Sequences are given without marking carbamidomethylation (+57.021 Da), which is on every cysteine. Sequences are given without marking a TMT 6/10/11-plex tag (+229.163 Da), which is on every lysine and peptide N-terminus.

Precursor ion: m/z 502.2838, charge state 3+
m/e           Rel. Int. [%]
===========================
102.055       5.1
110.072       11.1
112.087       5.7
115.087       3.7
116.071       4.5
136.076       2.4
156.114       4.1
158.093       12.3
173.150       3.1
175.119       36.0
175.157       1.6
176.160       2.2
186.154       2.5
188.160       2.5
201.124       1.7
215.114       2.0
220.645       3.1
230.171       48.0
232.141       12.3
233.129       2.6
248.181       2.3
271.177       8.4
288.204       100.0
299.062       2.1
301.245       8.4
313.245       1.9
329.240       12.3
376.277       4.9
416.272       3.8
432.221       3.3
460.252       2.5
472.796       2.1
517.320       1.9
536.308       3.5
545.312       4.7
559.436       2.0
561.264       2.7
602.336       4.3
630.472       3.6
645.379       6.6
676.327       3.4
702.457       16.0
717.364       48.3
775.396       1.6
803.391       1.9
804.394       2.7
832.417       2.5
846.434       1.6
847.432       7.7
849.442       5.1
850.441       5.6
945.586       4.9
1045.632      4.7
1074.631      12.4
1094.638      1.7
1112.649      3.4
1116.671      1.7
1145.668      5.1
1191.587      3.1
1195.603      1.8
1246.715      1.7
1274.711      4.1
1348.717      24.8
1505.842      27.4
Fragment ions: tag ion 230.171, y1 175.119, b2 702.457, y2 232.141, y1-NH3 158.093, immonium R-NH3 112.087, immonium E 102.055, y4 432.221, y5 561.264, b4++ 472.796, y2-NH3 215.114, a1 559.436, y7 803.391
ID: KDLEEAEGR
ID confidence: 99%
Other candidates: none close
Protein: Delta-1-pyrroline-5-carboxylate synthase (ALDH18A1, P54886)
Protein's organism: Homo sapiens
Neutral mass: 1503.830 Da

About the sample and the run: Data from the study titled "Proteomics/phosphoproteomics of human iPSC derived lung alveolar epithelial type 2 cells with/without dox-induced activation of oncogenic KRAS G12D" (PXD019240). organism=Homo sapiens. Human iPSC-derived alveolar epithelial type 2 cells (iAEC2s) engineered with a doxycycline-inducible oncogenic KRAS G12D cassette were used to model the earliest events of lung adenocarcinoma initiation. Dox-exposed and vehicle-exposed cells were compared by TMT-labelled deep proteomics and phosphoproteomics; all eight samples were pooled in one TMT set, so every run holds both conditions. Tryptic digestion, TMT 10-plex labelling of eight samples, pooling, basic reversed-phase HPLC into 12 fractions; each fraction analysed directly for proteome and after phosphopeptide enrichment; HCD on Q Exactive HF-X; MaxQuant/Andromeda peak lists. The sample: strain: iPSC line with NKX2-1 GFP and SFTPC tdTomato reporters; material: iPSC-derived alveolar epithelial type 2 cells; genotype: doxycycline-inducible KRAS G12D in AAVS1; extract: whole proteome; tmt mix: doxycycline vs vehicle. The protein sample was treated with trypsin for digestion. Instrument: Q Exactive HF-X. Peaks come from MaxQuant's processed lists, in which most multiply charged fragments are given as 1+.